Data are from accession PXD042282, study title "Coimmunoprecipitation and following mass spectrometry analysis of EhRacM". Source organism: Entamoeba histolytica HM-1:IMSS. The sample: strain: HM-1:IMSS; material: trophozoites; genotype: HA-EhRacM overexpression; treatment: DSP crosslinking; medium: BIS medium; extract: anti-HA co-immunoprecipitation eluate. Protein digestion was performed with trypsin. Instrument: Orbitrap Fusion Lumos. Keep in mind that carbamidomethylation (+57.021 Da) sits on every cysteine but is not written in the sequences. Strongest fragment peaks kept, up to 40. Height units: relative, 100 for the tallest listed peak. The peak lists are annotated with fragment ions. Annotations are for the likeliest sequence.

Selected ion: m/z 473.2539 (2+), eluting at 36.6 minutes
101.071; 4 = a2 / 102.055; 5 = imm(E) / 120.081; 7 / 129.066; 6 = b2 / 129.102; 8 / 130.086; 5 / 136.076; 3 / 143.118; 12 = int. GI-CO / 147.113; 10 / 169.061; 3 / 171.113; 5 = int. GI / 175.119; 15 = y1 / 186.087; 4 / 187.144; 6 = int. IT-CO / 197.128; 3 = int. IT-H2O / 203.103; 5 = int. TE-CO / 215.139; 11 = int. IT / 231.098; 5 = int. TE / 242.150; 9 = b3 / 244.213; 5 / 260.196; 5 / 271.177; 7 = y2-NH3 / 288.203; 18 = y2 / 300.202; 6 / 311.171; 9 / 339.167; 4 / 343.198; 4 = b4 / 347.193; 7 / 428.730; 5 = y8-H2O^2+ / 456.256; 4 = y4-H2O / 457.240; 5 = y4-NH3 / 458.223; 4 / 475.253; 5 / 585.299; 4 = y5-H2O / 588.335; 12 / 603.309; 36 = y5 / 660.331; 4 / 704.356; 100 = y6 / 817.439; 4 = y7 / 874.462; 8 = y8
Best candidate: AGITEGEIR (prob. 0.99)
Modified residues: none
Elemental formula: C39H68N12O15
Calculated monoisotopic mass: 944.4927 Da
Precursor mass error: +0.6 ppm
Cleavages seen: 6 of 8
Source protein: Polyadenylate-binding protein, putative (EHI_198750, C4LWS1)
Organism: Entamoeba histolytica
Observed mass: 944.493 Da